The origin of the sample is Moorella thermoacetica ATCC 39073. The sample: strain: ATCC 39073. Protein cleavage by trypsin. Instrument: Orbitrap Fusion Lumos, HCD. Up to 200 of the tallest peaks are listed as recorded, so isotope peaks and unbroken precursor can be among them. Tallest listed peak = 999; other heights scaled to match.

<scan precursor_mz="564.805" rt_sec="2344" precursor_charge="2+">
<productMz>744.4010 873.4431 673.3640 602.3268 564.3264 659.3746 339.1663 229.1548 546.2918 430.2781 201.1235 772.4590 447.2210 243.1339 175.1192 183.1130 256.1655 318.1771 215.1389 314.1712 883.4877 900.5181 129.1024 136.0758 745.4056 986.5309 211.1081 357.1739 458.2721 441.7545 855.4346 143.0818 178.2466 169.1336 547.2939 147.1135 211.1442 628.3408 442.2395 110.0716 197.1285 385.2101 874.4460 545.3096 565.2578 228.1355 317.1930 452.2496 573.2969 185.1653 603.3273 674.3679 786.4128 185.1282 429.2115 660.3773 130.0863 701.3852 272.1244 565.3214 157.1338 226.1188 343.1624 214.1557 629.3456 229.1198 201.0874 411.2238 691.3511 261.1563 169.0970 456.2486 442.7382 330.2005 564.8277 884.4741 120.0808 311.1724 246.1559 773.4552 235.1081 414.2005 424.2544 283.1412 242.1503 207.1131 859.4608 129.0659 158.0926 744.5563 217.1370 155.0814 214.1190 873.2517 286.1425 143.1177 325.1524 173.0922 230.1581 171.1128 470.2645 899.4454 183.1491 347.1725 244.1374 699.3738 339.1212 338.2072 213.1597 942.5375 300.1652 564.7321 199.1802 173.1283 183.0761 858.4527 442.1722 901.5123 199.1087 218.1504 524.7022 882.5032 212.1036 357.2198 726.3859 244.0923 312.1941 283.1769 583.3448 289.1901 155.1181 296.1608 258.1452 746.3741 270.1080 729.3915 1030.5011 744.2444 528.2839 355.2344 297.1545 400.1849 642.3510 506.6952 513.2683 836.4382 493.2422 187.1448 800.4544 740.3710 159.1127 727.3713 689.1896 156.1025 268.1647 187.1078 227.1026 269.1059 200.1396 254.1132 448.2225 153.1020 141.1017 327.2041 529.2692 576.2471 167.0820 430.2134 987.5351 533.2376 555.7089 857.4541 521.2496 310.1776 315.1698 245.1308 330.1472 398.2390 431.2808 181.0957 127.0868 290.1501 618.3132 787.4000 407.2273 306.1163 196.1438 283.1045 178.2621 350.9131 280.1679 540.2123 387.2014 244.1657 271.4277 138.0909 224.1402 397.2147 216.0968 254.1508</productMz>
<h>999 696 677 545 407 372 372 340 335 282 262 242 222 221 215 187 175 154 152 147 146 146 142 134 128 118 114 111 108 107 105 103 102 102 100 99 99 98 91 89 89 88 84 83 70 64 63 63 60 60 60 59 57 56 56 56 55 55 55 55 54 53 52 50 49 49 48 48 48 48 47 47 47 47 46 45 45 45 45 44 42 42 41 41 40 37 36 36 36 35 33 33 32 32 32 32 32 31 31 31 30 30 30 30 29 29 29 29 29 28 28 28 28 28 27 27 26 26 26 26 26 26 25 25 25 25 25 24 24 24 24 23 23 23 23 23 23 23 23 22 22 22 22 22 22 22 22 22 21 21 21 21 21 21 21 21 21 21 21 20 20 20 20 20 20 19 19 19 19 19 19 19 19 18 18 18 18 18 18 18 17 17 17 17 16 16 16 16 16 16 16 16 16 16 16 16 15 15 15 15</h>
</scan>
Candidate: AALEAAGDLAAR (prob. 99%)
Mods: none | Theoretical neutral mass: 1127.5935 Da | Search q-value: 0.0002 | Observed mass: 1127.595 Da
Peaks accounted for: b2 (143.0818) | y1-NH3 (158.0926) | y1 (175.1192) | internal-AGD (244.0923) | y2 (246.1559) | internal-EAA-H2O (254.1132) | b3 (256.1655) | internal-EAA (272.1244) | internal-GDL (286.1425) | internal-ALE-H2O (296.1608) | y3-NH3 (300.1652) | internal-ALE (314.1712) | y3 (317.1930) | b4 (385.2101) | y4 (430.2781) | y4 M+1 (431.2808) | b5 (456.2486) | y5-NH3 (528.2839) | y5 (545.3096) | y6 (602.3268) | y6 M+1 (603.3273) | y7 (673.3640) | y7 M+1 (674.3679) | y8-H2O (726.3859) | y8-NH3 (727.3713) | y8 (744.4010) | y8 M+1 (745.4056) | y9-H2O (855.4346) | y9 (873.4431) | y9 M+1 (874.4460) | y10 (986.5309) | y10 M+1 (987.5351)